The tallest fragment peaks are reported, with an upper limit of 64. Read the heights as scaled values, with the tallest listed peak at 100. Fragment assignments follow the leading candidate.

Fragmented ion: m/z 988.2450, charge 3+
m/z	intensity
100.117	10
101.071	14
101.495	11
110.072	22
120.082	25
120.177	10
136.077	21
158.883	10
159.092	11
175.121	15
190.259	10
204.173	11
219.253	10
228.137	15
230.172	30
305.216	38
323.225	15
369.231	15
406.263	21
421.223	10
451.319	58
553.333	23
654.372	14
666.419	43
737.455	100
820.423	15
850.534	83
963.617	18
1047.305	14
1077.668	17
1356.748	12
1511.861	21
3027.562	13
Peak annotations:
imm. Q 101.071
imm. F 120.082
int. IN 228.137
cleaved tag 305.216
b1 406.263
y1 451.319
b2 553.333
b3 666.419
b4 737.455
b5 850.534
b6 963.617
b7 1077.668
y8 1511.861
Match: (tmtpro)-TFLALINQVFPAEEDSK(tmtpro)K(tmtpro) 0.99
Molecular formula: C118[13C]21H223N25[15N]6O38
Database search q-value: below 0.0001
Protein: Unconventional myosin-VI (Myo6, Q64331)
Observed mass: 2961.713 Da

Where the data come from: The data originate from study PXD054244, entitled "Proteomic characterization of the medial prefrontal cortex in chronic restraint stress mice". Organism: Mus musculus. Protease used: trypsin. Recorded on Orbitrap Fusion Lumos.